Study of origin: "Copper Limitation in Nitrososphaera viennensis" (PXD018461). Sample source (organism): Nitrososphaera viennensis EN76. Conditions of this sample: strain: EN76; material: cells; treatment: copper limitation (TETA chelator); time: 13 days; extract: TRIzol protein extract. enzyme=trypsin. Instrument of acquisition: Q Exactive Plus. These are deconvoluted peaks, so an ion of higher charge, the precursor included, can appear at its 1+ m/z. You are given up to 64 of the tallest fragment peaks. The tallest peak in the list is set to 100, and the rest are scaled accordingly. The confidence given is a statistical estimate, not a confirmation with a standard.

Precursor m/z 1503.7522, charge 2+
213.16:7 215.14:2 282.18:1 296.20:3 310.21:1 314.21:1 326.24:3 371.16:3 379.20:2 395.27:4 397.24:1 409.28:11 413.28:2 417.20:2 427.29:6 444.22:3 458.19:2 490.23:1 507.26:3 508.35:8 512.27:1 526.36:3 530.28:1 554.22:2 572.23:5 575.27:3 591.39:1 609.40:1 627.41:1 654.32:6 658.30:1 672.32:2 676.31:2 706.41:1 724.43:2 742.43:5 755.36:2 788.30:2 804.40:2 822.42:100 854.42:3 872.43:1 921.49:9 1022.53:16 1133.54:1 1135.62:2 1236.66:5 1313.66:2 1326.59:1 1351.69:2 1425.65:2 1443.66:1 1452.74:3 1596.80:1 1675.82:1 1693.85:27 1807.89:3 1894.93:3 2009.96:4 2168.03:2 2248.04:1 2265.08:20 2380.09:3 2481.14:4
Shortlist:
1) VILTVTDPSADSNPGSTDTITVPAFQMTK	99%
Mods: none | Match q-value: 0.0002 | From protein: Uncharacterized protein (NVIE_016740, A0A060HS03) | Location: 618-646 | Order taken from the database: V1-I2, S9-A10, G15-S16, P23-A24, M27-K29
Annotated peaks: y(7) = 822.42; y(16) = 1693.85; y(22) = 2265.08; y(9) = 1022.53; b(4)-H2O = 409.28; y(8) = 921.49; b(5)-H2O = 508.35; b(2) = 213.16; b(4) = 427.29; y(5) = 654.32; y(11) = 1236.66; b(7) = 742.43; PSADSN internal = 572.23; y(19) = 2009.96; y(24) = 2481.14; y(18) = 1894.93; DPSA internal = 371.16; y(4) = 507.26; b(3) = 326.24; PAFQM internal = 575.27; b(5) = 526.36; LTV-H2O internal = 296.20; PAFQ internal = 444.22; y(13) = 1452.74; y(17) = 1807.89; y(23) = 2380.09; y(7)-H2O = 804.40; y(3) = 379.20; b(7)-H2O = 724.43; PAFQMT internal = 676.31; y(10) = 1135.62; y(12) = 1351.69; PSADS internal = 458.19; TVTD internal = 417.20; y(21) = 2168.03; LT internal = 215.14; b(13) = 1313.66; b(6)-H2O = 609.40; y(16)-H2O = 1675.82; y(4)-NH3 = 490.23; b(6) = 627.41; y(22)-NH3 = 2248.04; LTV internal = 314.21; y(15) = 1596.80